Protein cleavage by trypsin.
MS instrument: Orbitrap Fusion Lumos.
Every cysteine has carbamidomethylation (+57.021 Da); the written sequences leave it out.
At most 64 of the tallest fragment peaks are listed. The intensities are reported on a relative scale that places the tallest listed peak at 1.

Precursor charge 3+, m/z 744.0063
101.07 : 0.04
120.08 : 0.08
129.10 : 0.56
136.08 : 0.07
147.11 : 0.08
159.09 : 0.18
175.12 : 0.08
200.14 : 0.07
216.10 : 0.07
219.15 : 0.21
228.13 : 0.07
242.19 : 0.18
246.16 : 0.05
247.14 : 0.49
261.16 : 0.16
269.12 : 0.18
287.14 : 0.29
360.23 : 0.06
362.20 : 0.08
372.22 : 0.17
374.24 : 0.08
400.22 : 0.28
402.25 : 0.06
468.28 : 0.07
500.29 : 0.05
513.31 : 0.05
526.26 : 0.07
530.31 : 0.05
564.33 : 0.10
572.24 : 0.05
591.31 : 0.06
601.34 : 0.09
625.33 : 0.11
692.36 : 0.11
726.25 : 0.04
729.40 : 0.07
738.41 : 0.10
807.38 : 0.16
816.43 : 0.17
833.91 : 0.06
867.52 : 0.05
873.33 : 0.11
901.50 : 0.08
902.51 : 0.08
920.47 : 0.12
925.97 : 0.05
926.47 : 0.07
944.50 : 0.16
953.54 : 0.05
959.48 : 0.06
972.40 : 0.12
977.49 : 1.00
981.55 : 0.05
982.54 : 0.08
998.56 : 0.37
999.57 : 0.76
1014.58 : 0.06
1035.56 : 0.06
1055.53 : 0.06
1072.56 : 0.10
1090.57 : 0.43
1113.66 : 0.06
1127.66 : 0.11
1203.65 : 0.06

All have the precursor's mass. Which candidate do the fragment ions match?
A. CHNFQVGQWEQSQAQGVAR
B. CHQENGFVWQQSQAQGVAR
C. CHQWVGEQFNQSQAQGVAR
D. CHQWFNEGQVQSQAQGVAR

Answer: B
Matched b and y fragment ions: 8 for A, 12 for B, 8 for C and 9 for D.

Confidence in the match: 0.90
What each peak is:
mz,ion
159.09,Imm-W
816.43,y8
944.50,y9
972.40,b8
873.33,b7
1072.56,y10
601.34,y6
120.08,Imm-F
175.12,y1
729.40,y7
926.47,y9-H2O
1055.53,y10-NH3
402.25,y4
530.31,y5
246.16,y2
726.25,b6
101.07,Imm-Q